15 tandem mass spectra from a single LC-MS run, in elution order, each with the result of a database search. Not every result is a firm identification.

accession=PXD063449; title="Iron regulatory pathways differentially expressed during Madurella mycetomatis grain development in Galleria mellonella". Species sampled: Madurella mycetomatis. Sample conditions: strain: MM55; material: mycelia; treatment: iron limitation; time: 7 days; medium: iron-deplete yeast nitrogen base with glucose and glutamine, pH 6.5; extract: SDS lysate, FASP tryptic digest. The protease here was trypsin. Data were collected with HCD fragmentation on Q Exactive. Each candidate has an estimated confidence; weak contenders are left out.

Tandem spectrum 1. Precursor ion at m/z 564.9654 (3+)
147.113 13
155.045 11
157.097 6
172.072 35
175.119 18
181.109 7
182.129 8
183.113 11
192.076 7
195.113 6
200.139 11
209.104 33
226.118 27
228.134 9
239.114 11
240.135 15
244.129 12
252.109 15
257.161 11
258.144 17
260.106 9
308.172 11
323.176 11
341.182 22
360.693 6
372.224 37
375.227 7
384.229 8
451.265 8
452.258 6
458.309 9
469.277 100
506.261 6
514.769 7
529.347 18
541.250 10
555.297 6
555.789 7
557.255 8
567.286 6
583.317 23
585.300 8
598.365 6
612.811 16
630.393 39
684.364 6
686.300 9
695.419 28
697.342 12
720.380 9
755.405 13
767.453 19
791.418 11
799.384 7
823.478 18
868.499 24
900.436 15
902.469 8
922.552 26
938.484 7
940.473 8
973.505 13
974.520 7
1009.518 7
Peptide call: GNIDKGVAFAHNPPQK (confidence 0.99)
Mass error: +0.0 ppm | Bond coverage: 10 of 15 | Protein's organism: Madurella mycetomatis
Interpreted peaks:
147.113 13 y1
155.045 11 b2-NH3
157.097 6 ?
172.072 35 b2
175.119 18 ?
181.109 7 ?
182.129 8 ?
183.113 11 ?
192.076 7 ?
195.113 6 ?
200.139 11 ?
209.104 33 ?
226.118 27 ?
228.134 9 GVA internal
239.114 11 ?
240.135 15 ?
244.129 12 ?
252.109 15 ?
257.161 11 a3
258.144 17 y2-NH3
260.106 9 ?
308.172 11 ?
323.176 11 ?
341.182 22 ?
360.693 6 y6++
372.224 37 y3
375.227 7 ?
384.229 8 ?
451.265 8 y4-H2O
452.258 6 ?
458.309 9 ?
469.277 100 y4
506.261 6 ?
514.769 7 ?
529.347 18 ?
541.250 10 ?
555.297 6 ?
555.789 7 b11++
557.255 8 ?
567.286 6 b6-H2O
583.317 23 y5
585.300 8 b6
598.365 6 ?
612.811 16 b12++
630.393 39 ?
684.364 6 b7
686.300 9 ?
695.419 28 ?
697.342 12 ?
720.380 9 y6
755.405 13 b8
767.453 19 ?
791.418 11 y7
799.384 7 ?
823.478 18 ?
868.499 24 ?
900.436 15 ?
902.469 8 b9
922.552 26 ?
938.484 7 y8
940.473 8 ?
973.505 13 b10
974.520 7 ?
1009.518 7 y9

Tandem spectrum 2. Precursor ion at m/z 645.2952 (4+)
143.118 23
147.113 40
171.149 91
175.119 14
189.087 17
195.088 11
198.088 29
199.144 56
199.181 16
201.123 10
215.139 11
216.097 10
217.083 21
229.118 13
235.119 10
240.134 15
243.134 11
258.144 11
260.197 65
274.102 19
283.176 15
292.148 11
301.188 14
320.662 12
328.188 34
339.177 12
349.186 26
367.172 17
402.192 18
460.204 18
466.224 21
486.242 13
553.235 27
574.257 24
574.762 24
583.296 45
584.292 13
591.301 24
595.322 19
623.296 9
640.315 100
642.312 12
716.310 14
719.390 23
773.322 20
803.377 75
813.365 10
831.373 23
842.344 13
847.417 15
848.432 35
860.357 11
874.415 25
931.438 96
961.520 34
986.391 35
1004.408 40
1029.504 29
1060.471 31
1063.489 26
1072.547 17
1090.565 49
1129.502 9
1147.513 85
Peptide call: TAGHGEYGSSGVGTGISEGAYGPHSSR (confidence 0.99)
Mass error: +1.4 ppm | Bond coverage: 16 of 26 | Protein's organism: Madurella mycetomatis
Interpreted peaks:
143.118 23 ?
147.113 40 ?
171.149 91 ?
175.119 14 y1
189.087 17 SE-CO internal
195.088 11 GH internal
198.088 29 GTG-H2O internal
199.144 56 ?
199.181 16 ?
201.123 10 IS internal
215.139 11 ?
216.097 10 GTG internal
217.083 21 SE internal
229.118 13 ?
235.119 10 PH internal
240.134 15 VGT-H2O internal
243.134 11 ?
258.144 11 VGT internal
260.197 65 ?
274.102 19 SEG internal
283.176 15 ?
292.148 11 y5++
301.188 14 ?
320.662 12 y6++
328.188 34 ?
339.177 12 a4
349.186 26 y3
367.172 17 b4
402.192 18 y7++
460.204 18 ?
466.224 21 y9++
486.242 13 y4
553.235 27 b6
574.257 24 y11++
574.762 24 y11++ iso1
583.296 45 y5
584.292 13 ?
591.301 24 ?
595.322 19 ?
623.296 9 y6-NH3
640.315 100 y6
642.312 12 ?
716.310 14 b7
719.390 23 ?
773.322 20 b8
803.377 75 y7
813.365 10 ?
831.373 23 ?
842.344 13 b9-H2O
847.417 15 ?
848.432 35 ?
860.357 11 b9
874.415 25 y8
931.438 96 y9
961.520 34 ?
986.391 35 b11-H2O
1004.408 40 b11
1029.504 29 ?
1060.471 31 y10
1063.489 26 ?
1072.547 17 ?
1090.565 49 ?
1129.502 9 y11-H2O
1147.513 85 y11

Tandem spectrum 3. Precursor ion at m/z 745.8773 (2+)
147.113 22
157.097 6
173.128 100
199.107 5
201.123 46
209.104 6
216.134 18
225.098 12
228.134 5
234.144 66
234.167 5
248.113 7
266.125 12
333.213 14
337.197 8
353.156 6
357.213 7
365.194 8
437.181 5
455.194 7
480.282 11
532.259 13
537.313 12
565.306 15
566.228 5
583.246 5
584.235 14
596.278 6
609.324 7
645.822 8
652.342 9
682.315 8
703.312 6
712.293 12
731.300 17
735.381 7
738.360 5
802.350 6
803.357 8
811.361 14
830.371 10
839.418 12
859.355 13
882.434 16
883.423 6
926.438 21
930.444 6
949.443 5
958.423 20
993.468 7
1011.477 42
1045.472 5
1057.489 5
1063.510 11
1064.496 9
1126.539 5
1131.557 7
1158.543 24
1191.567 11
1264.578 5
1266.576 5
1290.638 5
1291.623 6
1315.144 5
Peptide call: SIVGAHSTEEFVSK (confidence 0.99)
Mass error: -0.8 ppm | Bond coverage: 12 of 13 | Protein's organism: Madurella mycetomatis
Interpreted peaks:
147.113 22 y1
157.097 6 VG internal
173.128 100 a2
199.107 5 ?
201.123 46 b2
209.104 6 AH internal
216.134 18 y2-H2O
225.098 12 HS internal
228.134 5 VGA internal
234.144 66 y2
234.167 5 ?
248.113 7 ?
266.125 12 GAH internal
333.213 14 y3
337.197 8 ?
353.156 6 GAHS internal
357.213 7 b4
365.194 8 VGAH internal
437.181 5 ?
455.194 7 ?
480.282 11 y4
532.259 13 y9++
537.313 12 a6
565.306 15 b6
566.228 5 ?
583.246 5 ?
584.235 14 ?
596.278 6 y11++
609.324 7 y5
645.822 8 y12++
652.342 9 b7
682.315 8 ?
703.312 6 ?
712.293 12 ?
731.300 17 ?
735.381 7 b8-H2O
738.360 5 y6
802.350 6 ?
803.357 8 ?
811.361 14 ?
830.371 10 ?
839.418 12 y7
859.355 13 ?
882.434 16 b9
883.423 6 ?
926.438 21 y8
930.444 6 ?
949.443 5 ?
958.423 20 ?
993.468 7 b10-H2O
1011.477 42 b10
1045.472 5 ?
1057.489 5 ?
1063.510 11 y9
1064.496 9 ?
1126.539 5 ?
1131.557 7 ?
1158.543 24 b11
1191.567 11 y11
1264.578 5 ?
1266.576 5 ?
1290.638 5 y12
1291.623 6 ?
1315.144 5 ?

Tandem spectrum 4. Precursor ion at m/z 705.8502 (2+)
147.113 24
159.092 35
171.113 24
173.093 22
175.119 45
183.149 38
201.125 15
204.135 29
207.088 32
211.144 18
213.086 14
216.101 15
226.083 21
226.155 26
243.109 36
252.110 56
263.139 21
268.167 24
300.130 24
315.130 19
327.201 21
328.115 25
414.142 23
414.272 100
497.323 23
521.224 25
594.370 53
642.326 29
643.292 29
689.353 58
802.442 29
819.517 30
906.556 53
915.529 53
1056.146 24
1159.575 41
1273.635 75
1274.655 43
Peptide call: HNEDLINAELSR (confidence 0.99)
Mass error: -2.9 ppm | Bond coverage: 6 of 11 | Protein's organism: Madurella mycetomatis
Interpreted peaks:
147.113 24 ?
159.092 35 ?
171.113 24 ?
173.093 22 ?
175.119 45 y1
183.149 38 ?
201.125 15 ?
204.135 29 ?
207.088 32 ?
211.144 18 ?
213.086 14 ?
216.101 15 ?
226.083 21 ?
226.155 26 ?
243.109 36 ?
252.110 56 b2
263.139 21 ?
268.167 24 ?
300.130 24 ?
315.130 19 NAE internal
327.201 21 ?
328.115 25 ?
414.142 23 ?
414.272 100 ?
497.323 23 ?
521.224 25 ?
594.370 53 ?
642.326 29 ?
643.292 29 ?
689.353 58 y6
802.442 29 y7
819.517 30 ?
906.556 53 ?
915.529 53 y8
1056.146 24 ?
1159.575 41 y10
1273.635 75 y11
1274.655 43 ?

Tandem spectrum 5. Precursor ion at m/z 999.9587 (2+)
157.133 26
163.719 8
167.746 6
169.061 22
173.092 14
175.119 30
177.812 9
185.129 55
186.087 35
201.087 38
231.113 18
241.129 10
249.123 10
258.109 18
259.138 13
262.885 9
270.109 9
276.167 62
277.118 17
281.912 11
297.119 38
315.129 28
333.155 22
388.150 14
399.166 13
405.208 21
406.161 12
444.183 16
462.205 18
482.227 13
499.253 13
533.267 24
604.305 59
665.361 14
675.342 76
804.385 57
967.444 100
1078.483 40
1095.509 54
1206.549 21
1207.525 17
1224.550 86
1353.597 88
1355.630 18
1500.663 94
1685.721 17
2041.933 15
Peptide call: IAEGQFEEQYEAAQETR (confidence 0.99)
Mass error: +3.1 ppm | Bond coverage: 13 of 16 | Protein's organism: Madurella mycetomatis
Interpreted peaks:
157.133 26 a2
163.719 8 ?
167.746 6 ?
169.061 22 ?
173.092 14 AE-CO internal
175.119 30 y1
177.812 9 ?
185.129 55 b2
186.087 35 GQ internal
201.087 38 AE internal
231.113 18 ?
241.129 10 ?
249.123 10 FE-CO internal
258.109 18 EQ internal
259.138 13 y2-NH3
262.885 9 ?
270.109 9 ?
276.167 62 y2
277.118 17 FE internal
281.912 11 ?
297.119 38 EGQ-H2O internal
315.129 28 EGQ internal
333.155 22 GQF internal
388.150 14 FEE-H2O internal
399.166 13 ?
405.208 21 y3
406.161 12 FEE internal
444.183 16 ?
462.205 18 ?
482.227 13 b5-NH3
499.253 13 b5
533.267 24 y4
604.305 59 y5
665.361 14 ?
675.342 76 y6
804.385 57 y7
967.444 100 y8
1078.483 40 y9-NH3
1095.509 54 y9
1206.549 21 y10-H2O
1207.525 17 y10-NH3
1224.550 86 y10
1353.597 88 y11
1355.630 18 ?
1500.663 94 y12
1685.721 17 ?
2041.933 15 ?

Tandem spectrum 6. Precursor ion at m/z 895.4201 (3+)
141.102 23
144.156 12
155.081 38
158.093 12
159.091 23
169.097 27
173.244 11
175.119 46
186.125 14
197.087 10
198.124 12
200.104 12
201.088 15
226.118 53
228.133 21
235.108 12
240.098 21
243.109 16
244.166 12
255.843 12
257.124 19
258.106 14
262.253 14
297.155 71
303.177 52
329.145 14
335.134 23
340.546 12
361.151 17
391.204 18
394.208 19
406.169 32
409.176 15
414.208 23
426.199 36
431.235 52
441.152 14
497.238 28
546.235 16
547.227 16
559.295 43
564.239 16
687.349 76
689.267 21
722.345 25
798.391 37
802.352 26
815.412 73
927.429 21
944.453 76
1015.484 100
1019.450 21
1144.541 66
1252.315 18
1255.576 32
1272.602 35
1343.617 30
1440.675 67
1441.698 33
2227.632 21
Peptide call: YGNAWNLEAPGAPAQEAEQQQQQR (confidence 0.99)
Mass error: +0.4 ppm | Bond coverage: 15 of 23 | Protein's organism: Madurella mycetomatis
Interpreted peaks:
141.102 23 AP-CO internal
144.156 12 ?
155.081 38 PG internal
158.093 12 y1-NH3
159.091 23 immonium W
169.097 27 AP internal
173.244 11 ?
175.119 46 y1
186.125 14 ?
197.087 10 ?
198.124 12 ?
200.104 12 AQ internal
201.088 15 EA internal
226.118 53 APG internal
228.133 21 NL internal
235.108 12 ?
240.098 21 QE-H2O internal
243.109 16 GNA internal
244.166 12 ?
255.843 12 ?
257.124 19 QQ internal
258.106 14 QE internal
262.253 14 ?
297.155 71 PAQ internal
303.177 52 y2
329.145 14 AQE internal
335.134 23 b3
340.546 12 ?
361.151 17 ?
391.204 18 ?
394.208 19 PGAPA internal
406.169 32 b4
409.176 15 ?
414.208 23 y3-NH3
426.199 36 PAQE internal
431.235 52 y3
441.152 14 ?
497.238 28 PAQEA internal
546.235 16 ?
547.227 16 ?
559.295 43 y4
564.239 16 ?
687.349 76 y5
689.267 21 b6-NH3
722.345 25 ?
798.391 37 y6-NH3
802.352 26 b7-NH3
815.412 73 y6
927.429 21 y7-NH3
944.453 76 y7
1015.484 100 y8
1019.450 21 b9
1144.541 66 y9
1252.315 18 ?
1255.576 32 y10-NH3
1272.602 35 y10
1343.617 30 y11
1440.675 67 y12
1441.698 33 ?
2227.632 21 ?

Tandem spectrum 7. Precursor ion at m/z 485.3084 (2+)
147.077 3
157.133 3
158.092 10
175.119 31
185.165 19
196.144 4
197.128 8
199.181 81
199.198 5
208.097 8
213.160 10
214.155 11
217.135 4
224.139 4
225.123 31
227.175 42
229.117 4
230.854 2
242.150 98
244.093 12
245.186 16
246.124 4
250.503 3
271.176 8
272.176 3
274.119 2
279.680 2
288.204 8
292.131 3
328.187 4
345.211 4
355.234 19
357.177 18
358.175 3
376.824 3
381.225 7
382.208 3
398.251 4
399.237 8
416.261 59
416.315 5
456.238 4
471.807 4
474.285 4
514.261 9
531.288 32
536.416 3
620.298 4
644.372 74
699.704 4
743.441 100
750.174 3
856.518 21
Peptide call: LLVLDQLR (confidence 0.99)
Mass error: +0.4 ppm | Bond coverage: 7 of 7 | Protein's organism: Madurella mycetomatis
Interpreted peaks:
147.077 3 ?
157.133 3 ?
158.092 10 y1-NH3
175.119 31 y1
185.165 19 LV-CO internal
196.144 4 ?
197.128 8 ?
199.181 81 a2
199.198 5 ?
208.097 8 ?
213.160 10 LV internal
214.155 11 QL-CO internal
217.135 4 ?
224.139 4 ?
225.123 31 ?
227.175 42 b2
229.117 4 LD internal
230.854 2 ?
242.150 98 QL internal
244.093 12 DQ internal
245.186 16 ?
246.124 4 ?
250.503 3 ?
271.176 8 y2-NH3
272.176 3 ?
274.119 2 ?
279.680 2 ?
288.204 8 y2
292.131 3 ?
328.187 4 VLD internal
345.211 4 ?
355.234 19 ?
357.177 18 LDQ internal
358.175 3 ?
376.824 3 ?
381.225 7 ?
382.208 3 ?
398.251 4 y3-H2O
399.237 8 y3-NH3
416.261 59 y3
416.315 5 ?
456.238 4 ?
471.807 4 ?
474.285 4 ?
514.261 9 y4-NH3
531.288 32 y4
536.416 3 ?
620.298 4 ?
644.372 74 y5
699.704 4 ?
743.441 100 y6
750.174 3 ?
856.518 21 y7

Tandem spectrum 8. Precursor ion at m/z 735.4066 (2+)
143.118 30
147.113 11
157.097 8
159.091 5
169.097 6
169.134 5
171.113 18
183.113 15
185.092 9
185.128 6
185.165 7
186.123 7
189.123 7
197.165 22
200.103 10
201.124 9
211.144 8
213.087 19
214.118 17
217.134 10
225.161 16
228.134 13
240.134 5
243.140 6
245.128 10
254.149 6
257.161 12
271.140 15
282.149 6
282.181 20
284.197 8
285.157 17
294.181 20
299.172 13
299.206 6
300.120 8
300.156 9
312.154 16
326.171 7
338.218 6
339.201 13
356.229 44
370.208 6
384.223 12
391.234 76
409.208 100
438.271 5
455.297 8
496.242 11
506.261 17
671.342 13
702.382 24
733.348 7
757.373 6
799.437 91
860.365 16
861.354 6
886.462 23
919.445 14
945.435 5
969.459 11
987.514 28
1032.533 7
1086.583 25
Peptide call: GLGGVVTSPPVDPFK (confidence 0.99)
Mass error: +4.1 ppm | Bond coverage: 12 of 14 | Protein's organism: Madurella mycetomatis
Interpreted peaks:
143.118 30 a2
147.113 11 y1
157.097 8 ?
159.091 5 ?
169.097 6 ?
169.134 5 ?
171.113 18 b2
183.113 15 ?
185.092 9 ?
185.128 6 ?
185.165 7 ?
186.123 7 ?
189.123 7 ?
197.165 22 ?
200.103 10 ?
201.124 9 ?
211.144 8 ?
213.087 19 ?
214.118 17 GGV internal
217.134 10 ?
225.161 16 ?
228.134 13 b3
240.134 5 ?
243.140 6 ?
245.128 10 ?
254.149 6 ?
257.161 12 a4
271.140 15 ?
282.149 6 ?
282.181 20 ?
284.197 8 ?
285.157 17 b4
294.181 20 y2
299.172 13 ?
299.206 6 ?
300.120 8 ?
300.156 9 ?
312.154 16 PVD internal
326.171 7 ?
338.218 6 ?
339.201 13 ?
356.229 44 a5
370.208 6 ?
384.223 12 b5
391.234 76 y3
409.208 100 PPVD internal
438.271 5 ?
455.297 8 ?
496.242 11 ?
506.261 17 y4
671.342 13 ?
702.382 24 y6
733.348 7 ?
757.373 6 ?
799.437 91 y7
860.365 16 ?
861.354 6 ?
886.462 23 y8
919.445 14 ?
945.435 5 ?
969.459 11 ?
987.514 28 y9
1032.533 7 ?
1086.583 25 y10

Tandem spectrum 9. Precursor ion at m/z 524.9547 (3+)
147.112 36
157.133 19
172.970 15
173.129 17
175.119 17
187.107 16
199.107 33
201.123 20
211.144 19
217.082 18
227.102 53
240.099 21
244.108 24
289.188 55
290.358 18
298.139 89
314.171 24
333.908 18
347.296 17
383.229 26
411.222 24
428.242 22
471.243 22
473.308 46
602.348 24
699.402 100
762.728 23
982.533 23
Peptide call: VDTSSITGLPEALAAK (confidence 0.90)
Mass error: +1.0 ppm | Bond coverage: 5 of 15 | Protein's organism: Madurella mycetomatis
Interpreted peaks:
147.112 36 y1
157.133 19 ?
172.970 15 ?
173.129 17 ?
175.119 17 ?
187.107 16 a2
199.107 33 PE-CO internal
201.123 20 y2-NH3
211.144 19 LP internal
217.082 18 DT internal
227.102 53 PE internal
240.099 21 ?
244.108 24 ?
289.188 55 y3
290.358 18 ?
298.139 89 b3-H2O
314.171 24 EAL internal
333.908 18 ?
347.296 17 ?
383.229 26 ?
411.222 24 LPEA internal
428.242 22 ?
471.243 22 ?
473.308 46 y5
602.348 24 y6
699.402 100 y7
762.728 23 ?
982.533 23 ?

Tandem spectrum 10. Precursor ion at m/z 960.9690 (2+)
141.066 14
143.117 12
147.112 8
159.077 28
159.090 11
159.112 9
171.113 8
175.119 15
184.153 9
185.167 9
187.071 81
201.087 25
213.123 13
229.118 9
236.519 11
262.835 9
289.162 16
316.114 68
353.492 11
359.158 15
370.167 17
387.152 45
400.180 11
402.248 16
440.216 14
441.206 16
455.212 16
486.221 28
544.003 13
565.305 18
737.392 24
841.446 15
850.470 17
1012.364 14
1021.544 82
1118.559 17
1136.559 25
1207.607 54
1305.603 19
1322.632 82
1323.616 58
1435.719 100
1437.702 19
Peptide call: GEEAVIDADGNITAYLNR (confidence 0.99)
Mass error: +0.5 ppm | Bond coverage: 13 of 17 | Protein's organism: Madurella mycetomatis
Interpreted peaks:
141.066 14 ?
143.117 12 AV-CO internal
147.112 8 ?
159.077 28 a2
159.090 11 ?
159.112 9 ?
171.113 8 AV internal
175.119 15 y1
184.153 9 ?
185.167 9 ?
187.071 81 b2
201.087 25 EA internal
213.123 13 ?
229.118 9 ID internal
236.519 11 ?
262.835 9 ?
289.162 16 y2
316.114 68 b3
353.492 11 ?
359.158 15 a4
370.167 17 ?
387.152 45 b4
400.180 11 DGNI internal
402.248 16 y3
440.216 14 ?
441.206 16 ?
455.212 16 ?
486.221 28 b5
544.003 13 ?
565.305 18 y4
737.392 24 y6
841.446 15 ?
850.470 17 ?
1012.364 14 ?
1021.544 82 y9
1118.559 17 y10-H2O
1136.559 25 y10
1207.607 54 y11
1305.603 19 y12-NH3
1322.632 82 y12
1323.616 58 ?
1435.719 100 y13
1437.702 19 ?

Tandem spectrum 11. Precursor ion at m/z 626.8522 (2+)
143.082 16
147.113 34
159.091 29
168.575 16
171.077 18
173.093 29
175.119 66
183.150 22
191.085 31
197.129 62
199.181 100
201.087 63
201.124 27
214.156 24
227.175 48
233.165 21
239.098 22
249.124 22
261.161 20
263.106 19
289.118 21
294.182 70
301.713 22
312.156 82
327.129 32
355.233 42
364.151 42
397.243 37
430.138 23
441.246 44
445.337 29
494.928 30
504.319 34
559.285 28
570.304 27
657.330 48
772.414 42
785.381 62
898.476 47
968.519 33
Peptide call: LLQLGASEFFK (confidence 0.99)
Mass error: +2.8 ppm | Bond coverage: 8 of 10 | Protein's organism: Madurella mycetomatis
Interpreted peaks:
143.082 16 ?
147.113 34 y1
159.091 29 ?
168.575 16 ?
171.077 18 ?
173.093 29 ?
175.119 66 ?
183.150 22 ?
191.085 31 ?
197.129 62 ?
199.181 100 a2
201.087 63 ?
201.124 27 ?
214.156 24 ?
227.175 48 b2
233.165 21 ?
239.098 22 ?
249.124 22 ?
261.161 20 ?
263.106 19 ?
289.118 21 ?
294.182 70 y2
301.713 22 ?
312.156 82 ?
327.129 32 ?
355.233 42 b3
364.151 42 SEF internal
397.243 37 ?
430.138 23 ?
441.246 44 y3
445.337 29 ?
494.928 30 ?
504.319 34 ?
559.285 28 ?
570.304 27 y10++
657.330 48 y5
772.414 42 ?
785.381 62 y7
898.476 47 y8
968.519 33 ?

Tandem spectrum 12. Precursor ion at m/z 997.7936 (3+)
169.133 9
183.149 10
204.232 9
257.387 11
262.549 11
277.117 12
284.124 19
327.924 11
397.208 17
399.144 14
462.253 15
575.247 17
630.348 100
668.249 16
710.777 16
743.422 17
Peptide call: DAGAC[+57.0215]ESAC[+57.0215]AELNALEGGSGSAVALPADLSK (confidence 0.60); else another sequence or form (confidence 0.40)
Interpreted peaks:
169.133 9 ?
183.149 10 ?
204.232 9 ?
257.387 11 ?
262.549 11 ?
277.117 12 ?
284.124 19 PAD internal
327.924 11 ?
397.208 17 LPAD internal
399.144 14 ?
462.253 15 y4
575.247 17 ?
630.348 100 y6
668.249 16 ?
710.777 16 ?
743.422 17 y7

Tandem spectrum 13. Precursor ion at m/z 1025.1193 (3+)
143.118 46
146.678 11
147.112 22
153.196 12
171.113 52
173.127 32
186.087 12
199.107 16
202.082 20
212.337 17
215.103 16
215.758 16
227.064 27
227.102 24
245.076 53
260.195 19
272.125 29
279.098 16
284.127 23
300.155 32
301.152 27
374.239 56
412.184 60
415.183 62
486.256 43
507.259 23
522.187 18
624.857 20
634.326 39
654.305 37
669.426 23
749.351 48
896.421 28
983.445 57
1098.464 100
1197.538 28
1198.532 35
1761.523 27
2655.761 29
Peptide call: GLEDVPEGQIESNYDETVDSFDEMNLK (confidence 0.90)
Mass error: -1.1 ppm | Bond coverage: 12 of 26 | Protein's organism: Madurella mycetomatis
Interpreted peaks:
143.118 46 a2
146.678 11 ?
147.112 22 y1
153.196 12 ?
171.113 52 b2
173.127 32 ?
186.087 12 GQ internal
199.107 16 PE-CO internal
202.082 20 SN internal
212.337 17 ?
215.103 16 DV internal
215.758 16 ?
227.064 27 ED-H2O internal
227.102 24 PE internal
245.076 53 ED internal
260.195 19 y2
272.125 29 ?
279.098 16 YD internal
284.127 23 ?
300.155 32 b3
301.152 27 ?
374.239 56 y3
412.184 60 PEGQ internal
415.183 62 b4
486.256 43 ?
507.259 23 ?
522.187 18 ?
624.857 20 ?
634.326 39 y5
654.305 37 PEGQIE internal
669.426 23 ?
749.351 48 y6
896.421 28 y7
983.445 57 y8
1098.464 100 y9
1197.538 28 y10
1198.532 35 y10 iso1
1761.523 27 ?
2655.761 29 ?

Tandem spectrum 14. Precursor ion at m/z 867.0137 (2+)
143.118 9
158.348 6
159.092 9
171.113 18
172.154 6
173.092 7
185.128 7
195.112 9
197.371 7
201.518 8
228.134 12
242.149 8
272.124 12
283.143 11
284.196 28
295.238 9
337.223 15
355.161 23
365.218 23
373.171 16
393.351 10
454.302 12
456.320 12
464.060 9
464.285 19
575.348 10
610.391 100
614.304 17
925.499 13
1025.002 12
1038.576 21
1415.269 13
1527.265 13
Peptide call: GLILGLQLAEDPGPIVK (confidence 0.90)
Mass error: -0.4 ppm | Bond coverage: 7 of 16 | Protein's organism: Madurella mycetomatis
Interpreted peaks:
143.118 9 a2
158.348 6 ?
159.092 9 ?
171.113 18 b2
172.154 6 ?
173.092 7 ?
185.128 7 LA internal
195.112 9 ?
197.371 7 ?
201.518 8 ?
228.134 12 ?
242.149 8 LQ internal
272.124 12 ?
283.143 11 ?
284.196 28 b3
295.238 9 ?
337.223 15 ?
355.161 23 ?
365.218 23 PGPI internal
373.171 16 ?
393.351 10 ?
454.302 12 b5
456.320 12 y4
464.060 9 ?
464.285 19 PGPIV internal
575.348 10 ?
610.391 100 y6
614.304 17 ?
925.499 13 y9
1025.002 12 ?
1038.576 21 y10
1415.269 13 ?
1527.265 13 ?

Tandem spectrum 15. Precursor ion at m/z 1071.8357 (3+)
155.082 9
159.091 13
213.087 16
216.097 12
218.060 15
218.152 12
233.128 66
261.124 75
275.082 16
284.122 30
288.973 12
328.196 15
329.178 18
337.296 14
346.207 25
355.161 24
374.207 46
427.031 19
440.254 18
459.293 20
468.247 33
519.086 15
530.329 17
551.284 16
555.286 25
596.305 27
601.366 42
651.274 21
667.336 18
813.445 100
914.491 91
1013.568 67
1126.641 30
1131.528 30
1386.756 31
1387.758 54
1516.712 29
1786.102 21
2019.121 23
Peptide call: GC[+57.0215]NEGTLAMGWGSGTANYPYLVTPDAALQAK (confidence 0.90)
Mass error: -1.7 ppm | Bond coverage: 11 of 30 | Protein's organism: Madurella mycetomatis
Interpreted peaks:
155.082 9 ?
159.091 13 immonium W
213.087 16 PD internal
216.097 12 ?
218.060 15 b2
218.152 12 y2
233.128 66 YP-CO internal
261.124 75 YP internal
275.082 16 C[+57.0215]N internal
284.122 30 PDA internal
288.973 12 ?
328.196 15 y3-H2O
329.178 18 y3-NH3
337.296 14 ?
346.207 25 y3
355.161 24 PDAA internal
374.207 46 PYL internal
427.031 19 ?
440.254 18 ?
459.293 20 y4
468.247 33 PDAAL internal
519.086 15 ?
530.329 17 y5
551.284 16 ?
555.286 25 ?
596.305 27 PDAALQ internal
601.366 42 y6
651.274 21 ?
667.336 18 ?
813.445 100 y8
914.491 91 y9
1013.568 67 y10
1126.641 30 y11
1131.528 30 ?
1386.756 31 y13
1387.758 54 ?
1516.712 29 ?
1786.102 21 ?
2019.121 23 ?